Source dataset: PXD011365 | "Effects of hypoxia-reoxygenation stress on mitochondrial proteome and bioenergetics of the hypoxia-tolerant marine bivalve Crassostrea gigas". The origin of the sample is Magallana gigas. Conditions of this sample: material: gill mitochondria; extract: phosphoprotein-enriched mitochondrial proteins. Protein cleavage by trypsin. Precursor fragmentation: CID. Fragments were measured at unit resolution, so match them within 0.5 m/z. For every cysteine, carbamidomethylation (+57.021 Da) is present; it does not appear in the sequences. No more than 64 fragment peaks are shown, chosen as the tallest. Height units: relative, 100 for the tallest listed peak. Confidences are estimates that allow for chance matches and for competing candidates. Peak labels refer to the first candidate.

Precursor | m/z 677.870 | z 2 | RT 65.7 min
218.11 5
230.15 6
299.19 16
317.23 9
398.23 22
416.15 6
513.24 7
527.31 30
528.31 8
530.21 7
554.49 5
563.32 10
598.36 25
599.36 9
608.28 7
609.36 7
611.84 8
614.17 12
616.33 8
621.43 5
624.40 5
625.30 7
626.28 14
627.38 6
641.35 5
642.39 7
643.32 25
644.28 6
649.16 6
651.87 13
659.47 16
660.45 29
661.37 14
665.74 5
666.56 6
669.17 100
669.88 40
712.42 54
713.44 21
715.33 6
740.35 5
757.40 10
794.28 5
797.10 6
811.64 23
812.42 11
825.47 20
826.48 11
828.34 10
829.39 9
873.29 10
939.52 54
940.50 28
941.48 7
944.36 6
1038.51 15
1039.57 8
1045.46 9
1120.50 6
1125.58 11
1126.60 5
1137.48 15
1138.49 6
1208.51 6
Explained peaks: 218.11 y2 +AK | 317.23 y3 +V | 527.31 y5 +PI | 598.36 y6 +A | 712.42 y7 +N | 825.47 y8 +L | 939.52 y9 +N | 1125.58 y11 +SV | 563.32 y11^2 | 230.15 b2 +ND | 416.15 b4 +SV | 530.21 b5 +N | 643.32 b6 +L | 757.40 b7 +N | 828.34 b8 +A | 1137.48 b11 +PIV | 1208.51 b12 +A | 299.19 y3-H2O | 611.84 y12-H2O^2 | 398.23 b4-H2O | 513.24 b5-NH3 | 625.30 b6-H2O | 626.28 b6-NH3 | 740.35 b7-NH3 | 1120.50 b11-NH3 | 1038.51 b10 or y10 | 669.17 parent-H2O^2 | 528.31 y5 13C | 599.36 y6 13C | 627.38 b6-NH3 13C | 644.28 b6 13C | 713.44 y7 13C | 826.48 y8 13C | 940.50 y9 13C | 1126.60 y11 13C | 1138.49 b11 13C
Proposed sequence: NDSVNLNAPIVAK, 0.99
Mods: none
Matched intensity: 68%
Backbone bonds with an ion: 9 of 12
Precursor neutral mass: 1353.725 Da
Stretches of unproven order: N1-D2, S3-V4, P9-I10